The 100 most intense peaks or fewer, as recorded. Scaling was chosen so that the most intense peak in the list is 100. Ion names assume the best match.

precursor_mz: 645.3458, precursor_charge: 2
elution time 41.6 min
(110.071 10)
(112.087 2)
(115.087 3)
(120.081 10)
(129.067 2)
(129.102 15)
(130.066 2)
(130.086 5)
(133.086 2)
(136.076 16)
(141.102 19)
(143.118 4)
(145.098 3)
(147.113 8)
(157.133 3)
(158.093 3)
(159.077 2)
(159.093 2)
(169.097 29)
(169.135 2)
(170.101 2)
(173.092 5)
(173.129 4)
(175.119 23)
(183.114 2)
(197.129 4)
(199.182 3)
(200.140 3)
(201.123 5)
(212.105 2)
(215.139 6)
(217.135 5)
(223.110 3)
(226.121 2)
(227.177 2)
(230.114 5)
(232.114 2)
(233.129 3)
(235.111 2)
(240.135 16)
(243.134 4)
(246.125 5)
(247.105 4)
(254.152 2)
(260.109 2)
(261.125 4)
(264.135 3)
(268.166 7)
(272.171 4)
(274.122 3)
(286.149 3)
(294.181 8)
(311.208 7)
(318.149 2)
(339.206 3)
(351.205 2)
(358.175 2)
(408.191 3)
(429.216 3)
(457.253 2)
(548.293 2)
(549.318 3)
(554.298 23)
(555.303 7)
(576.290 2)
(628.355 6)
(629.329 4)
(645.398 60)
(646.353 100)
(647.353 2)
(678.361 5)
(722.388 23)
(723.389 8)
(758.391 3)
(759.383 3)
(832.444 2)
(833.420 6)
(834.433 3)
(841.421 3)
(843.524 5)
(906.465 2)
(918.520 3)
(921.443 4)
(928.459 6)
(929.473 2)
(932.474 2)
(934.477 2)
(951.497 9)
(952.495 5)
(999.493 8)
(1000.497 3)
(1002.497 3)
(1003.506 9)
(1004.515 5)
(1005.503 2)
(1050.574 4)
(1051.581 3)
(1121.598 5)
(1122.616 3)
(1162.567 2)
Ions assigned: 147.113 is y_1, 294.181 is y_2, 554.298 is y_4, 722.388 is y_6, 951.497 is y_8, 1050.574 is y_9, 1121.598 is y_10, 169.097 is b_2, 240.135 is b_3, 339.206 is b_4, 129.102 is y_1-H2O, 130.086 is y_1-NH3, 833.420 is y_7-NH3, 934.477 is y_8-NH3, 141.102 is a_2, 311.208 is a_4, 268.166 is int(PAV), 408.191 is int(PYF), 429.216 is int(PAPY), 120.081 is Imm-F, 136.076 is Imm-Y, 170.101 is b_2+i, 555.303 is y_4+i, 723.389 is y_6+i, 952.495 is y_8+i, 1051.581 is y_9+i
Hits:
  APAVTQPAPYFK | almost certain, 99%
Mods: none
Calculated monoisotopic mass: 1288.6816 Da
Mass error: -3.5 ppm
Matched intensity: 37%
Bonds covered: 7 of 11
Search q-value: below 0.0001
From protein: Thioredoxin-dependent peroxide reductase, mitochondrial (PRDX3, A0A5F9C1C3)
Order taken from the database: A1-P2, T5-Q6, P7-A8, P9-Y10

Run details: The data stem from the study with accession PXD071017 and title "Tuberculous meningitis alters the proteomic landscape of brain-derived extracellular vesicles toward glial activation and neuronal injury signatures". Organism: Oryctolagus cuniculus. Brain-derived extracellular vesicles were isolated from young rabbits with tuberculous meningitis (Mycobacterium tuberculosis infection) and from age-matched uninfected controls. Label-free proteomics compared the EV protein content between infected and uninfected animals, with 5 animals per group. Enzymatic digestion was performed using trypsin. Which instrument? Orbitrap Exploris 240.